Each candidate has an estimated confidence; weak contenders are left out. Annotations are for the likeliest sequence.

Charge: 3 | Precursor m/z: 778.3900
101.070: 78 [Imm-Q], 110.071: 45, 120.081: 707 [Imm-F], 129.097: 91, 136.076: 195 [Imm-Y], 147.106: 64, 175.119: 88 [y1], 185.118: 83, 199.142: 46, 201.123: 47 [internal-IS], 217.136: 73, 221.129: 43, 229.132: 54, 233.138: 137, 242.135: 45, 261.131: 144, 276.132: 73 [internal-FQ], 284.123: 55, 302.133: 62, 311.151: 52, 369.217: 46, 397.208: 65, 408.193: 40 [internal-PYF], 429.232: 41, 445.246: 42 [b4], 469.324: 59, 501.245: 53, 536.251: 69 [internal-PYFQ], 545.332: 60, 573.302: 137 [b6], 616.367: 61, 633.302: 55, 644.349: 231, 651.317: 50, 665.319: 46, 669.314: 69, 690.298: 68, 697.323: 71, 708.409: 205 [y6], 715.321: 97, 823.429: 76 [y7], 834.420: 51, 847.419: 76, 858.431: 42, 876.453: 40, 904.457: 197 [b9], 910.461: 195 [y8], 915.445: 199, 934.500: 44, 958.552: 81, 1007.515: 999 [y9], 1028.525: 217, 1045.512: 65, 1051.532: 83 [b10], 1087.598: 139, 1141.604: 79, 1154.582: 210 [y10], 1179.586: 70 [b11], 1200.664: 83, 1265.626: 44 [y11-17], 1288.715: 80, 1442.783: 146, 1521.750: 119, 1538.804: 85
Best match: PYLAGAAPYFQFPSDYGISLR (secure, 99%)
Elemental formula: C112H157N25O30
Calculated monoisotopic mass: 2332.1528 Da
Mass error: -2.0 ppm
Share of listed intensity explained: 50%
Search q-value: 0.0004
Measured neutral mass: 2332.148 Da

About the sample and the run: The protein sample was treated with trypsin for digestion.